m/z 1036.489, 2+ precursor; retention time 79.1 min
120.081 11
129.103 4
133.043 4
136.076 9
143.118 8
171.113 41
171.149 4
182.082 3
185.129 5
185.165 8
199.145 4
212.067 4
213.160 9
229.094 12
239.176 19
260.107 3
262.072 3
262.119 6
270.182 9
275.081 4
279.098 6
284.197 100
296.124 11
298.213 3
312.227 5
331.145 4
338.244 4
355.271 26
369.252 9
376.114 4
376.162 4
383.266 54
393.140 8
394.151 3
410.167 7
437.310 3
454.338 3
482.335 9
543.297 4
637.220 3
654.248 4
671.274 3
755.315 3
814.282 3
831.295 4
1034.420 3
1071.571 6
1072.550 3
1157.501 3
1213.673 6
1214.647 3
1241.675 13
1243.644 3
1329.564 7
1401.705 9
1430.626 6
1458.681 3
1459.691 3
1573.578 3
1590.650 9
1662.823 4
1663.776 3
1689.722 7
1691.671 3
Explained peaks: b3 at 284.197, b4 at 383.266, b2 at 171.113, a4 at 355.271, b12 at 1241.675, internal NN at 229.094, y2 at 296.124, imm F at 120.081, b5 at 482.335, imm Y at 136.076, b13 at 1401.705, internal LV at 213.160, y14 at 1590.650, y3-NH3 at 393.140, internal LV-CO at 185.165, a2 at 143.118, y15 at 1689.722, y3 at 410.167, y12 at 1329.564, internal FN at 262.119, b10 at 1071.571, y13 at 1430.626, a12 at 1213.673, y2-NH3 at 279.098, internal AL at 185.129, internal LVV at 312.227, internal GLC[Carbamidomethyl] at 331.145, internal FNN at 376.162, internal VV-CO at 171.149, internal VV at 199.145, internal C[Carbamidomethyl]GG at 275.081, b16 at 1662.823, y7 at 831.295, y6-NH3 at 654.248, imm C(cam) at 133.043, y7-NH3 at 814.282, a5 at 454.338, y1 at 182.082, internal VC[Carbamidomethyl] at 260.107, y10 at 1157.501, y6 at 671.274
Candidate peptides: {"VALVVC[Carbamidomethyl]TGDRGLC[Carbamidomethyl]GGFNNY": 0.99}
Calculated mass: 2070.9615 Da | Intensity explained: 82% | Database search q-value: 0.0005

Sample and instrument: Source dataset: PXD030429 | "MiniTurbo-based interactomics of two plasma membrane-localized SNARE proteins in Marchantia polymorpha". Origin (species): Marchantia polymorpha. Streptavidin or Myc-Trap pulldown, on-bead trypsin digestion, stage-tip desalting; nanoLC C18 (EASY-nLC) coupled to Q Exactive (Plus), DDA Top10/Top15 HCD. Proteins were subjected to digestion with trypsin. Instrument used: Q Exactive. Fragmentation used: HCD.